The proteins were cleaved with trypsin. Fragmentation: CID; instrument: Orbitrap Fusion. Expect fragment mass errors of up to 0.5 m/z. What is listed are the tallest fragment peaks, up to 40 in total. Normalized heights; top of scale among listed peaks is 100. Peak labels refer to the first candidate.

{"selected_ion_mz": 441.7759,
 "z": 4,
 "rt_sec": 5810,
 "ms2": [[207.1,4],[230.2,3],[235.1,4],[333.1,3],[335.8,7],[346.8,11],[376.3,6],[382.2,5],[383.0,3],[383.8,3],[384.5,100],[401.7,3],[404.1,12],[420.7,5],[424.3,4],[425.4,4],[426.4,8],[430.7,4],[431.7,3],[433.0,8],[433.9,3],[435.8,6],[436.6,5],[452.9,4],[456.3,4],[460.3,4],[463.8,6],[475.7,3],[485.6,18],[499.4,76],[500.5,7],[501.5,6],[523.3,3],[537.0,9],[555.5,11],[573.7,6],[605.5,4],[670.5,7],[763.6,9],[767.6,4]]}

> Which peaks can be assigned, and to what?
460.3 -> y4, 670.5 -> y6, 767.6 -> y7, 384.5 -> y7²⁺, 452.9 -> y8²⁺, 537.0 -> y10²⁺, 605.5 -> y11²⁺, 404.1 -> y11³⁺, 456.3 -> b2, 555.5 -> b3, 346.8 -> b4²⁺, 763.6 -> b5, 499.4 -> b7²⁺

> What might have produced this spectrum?
[TMT6plex]-ILVHAPHPPLSVVR (near certain, 99%)